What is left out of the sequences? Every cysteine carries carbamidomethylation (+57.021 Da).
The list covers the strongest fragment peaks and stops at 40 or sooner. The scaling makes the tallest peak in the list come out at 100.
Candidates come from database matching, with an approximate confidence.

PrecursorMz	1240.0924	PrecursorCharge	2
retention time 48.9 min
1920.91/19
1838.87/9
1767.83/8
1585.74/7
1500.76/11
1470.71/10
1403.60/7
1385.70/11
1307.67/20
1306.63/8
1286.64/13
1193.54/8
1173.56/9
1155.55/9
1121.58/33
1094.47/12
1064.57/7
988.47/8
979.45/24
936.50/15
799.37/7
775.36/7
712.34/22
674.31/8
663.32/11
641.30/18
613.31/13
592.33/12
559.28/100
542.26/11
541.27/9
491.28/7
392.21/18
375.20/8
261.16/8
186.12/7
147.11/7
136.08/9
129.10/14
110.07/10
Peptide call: VGEAFHASSTSVLVDGFTDPSNNK
Est. probability: 99%
Mods: none | Formula: C107H163N29O39 | Mass error: +1.6 ppm | Bond coverage: 14 of 23 | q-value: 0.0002 | Observed mass: 2478.170 Da | Order not fixed by the main ion series: V1-F5, S9-V12, G16-F17, P20-S21
Labelled peaks: {"y5": 559.28, "y9": 979.45, "b7": 712.34, "b19": 1920.91, "b6": 641.30, "a2": 129.10, "b13": 1286.64, "y10": 1094.47, "y5-NH3": 542.26, "b14": 1385.70, "immonium H": 110.07, "b12-H2O": 1155.55, "y18": 1838.87, "b12": 1173.56, "y5-H2O": 541.27, "y17": 1767.83, "y6": 674.31, "y11": 1193.54, "y12": 1306.63, "y3": 375.20, "y19 2+": 988.47, "y2": 261.16, "y7": 775.36, "b8": 799.37, "y1": 147.11}

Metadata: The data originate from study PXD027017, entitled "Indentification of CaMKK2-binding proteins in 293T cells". Origin (species): Homo sapiens. Sample details: strain: HEK293T; material: cells; genotype: overexpression of Flag-CaMKK2; treatment: pull-down with bait Flag-CaMKK2; extract: anti-Flag immunoprecipitate. Digestion of the proteins employed trypsin. MS2 spectra: HCD, acquired on Q Exactive.